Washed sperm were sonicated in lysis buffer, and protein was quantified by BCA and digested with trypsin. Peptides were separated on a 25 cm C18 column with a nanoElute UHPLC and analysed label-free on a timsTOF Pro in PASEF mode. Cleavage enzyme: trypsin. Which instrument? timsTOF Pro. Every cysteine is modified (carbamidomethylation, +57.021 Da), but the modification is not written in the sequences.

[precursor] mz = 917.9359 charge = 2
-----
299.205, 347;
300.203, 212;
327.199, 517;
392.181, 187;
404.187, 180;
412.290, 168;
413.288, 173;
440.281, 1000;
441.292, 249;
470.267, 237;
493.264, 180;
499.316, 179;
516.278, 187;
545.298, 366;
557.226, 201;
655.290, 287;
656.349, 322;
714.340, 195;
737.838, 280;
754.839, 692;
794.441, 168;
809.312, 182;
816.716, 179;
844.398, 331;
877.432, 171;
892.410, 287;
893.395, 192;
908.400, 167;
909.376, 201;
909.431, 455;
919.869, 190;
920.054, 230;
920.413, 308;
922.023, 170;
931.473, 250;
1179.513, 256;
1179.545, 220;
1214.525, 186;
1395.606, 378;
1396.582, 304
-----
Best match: GVGIISEGTEM(ox)AEEVAAR
Confidence: probable, 90%
Modified residues: oxidation on M11; Elemental formula: C75H127N21O30S; Calculated monoisotopic mass: 1833.8778 Da; Error: -11.2 ppm; Explained intensity: 36%; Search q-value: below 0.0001; Measured neutral mass: 1833.857 Da; Stretches of unproven order: G1-I4, S6-E7, G8-E10, M11-E13, E14-R18
Peak labels:
-----
299.205, 347 = a4;
300.203, 212 = unknown;
327.199, 517 = b4;
392.181, 187 = unknown;
404.187, 180 = unknown;
412.290, 168 = a5;
413.288, 173 = unknown;
440.281, 1000 = b5;
441.292, 249 = unknown;
470.267, 237 = unknown;
493.264, 180 = unknown;
499.316, 179 = unknown;
516.278, 187 = unknown;
545.298, 366 = y5;
557.226, 201 = unknown;
655.290, 287 = unknown;
656.349, 322 = b7;
714.340, 195 = unknown;
737.838, 280 = unknown;
754.839, 692 = y14++;
794.441, 168 = unknown;
809.312, 182 = unknown;
816.716, 179 = unknown;
844.398, 331 = unknown;
877.432, 171 = unknown;
892.410, 287 = y8;
893.395, 192 = unknown;
908.400, 167 = unknown;
909.376, 201 = unknown;
909.431, 455 = unknown;
919.869, 190 = unknown;
920.054, 230 = unknown;
920.413, 308 = unknown;
922.023, 170 = unknown;
931.473, 250 = unknown;
1179.513, 256 = y11;
1179.545, 220 = unknown;
1214.525, 186 = unknown;
1395.606, 378 = unknown;
1396.582, 304 = unknown
-----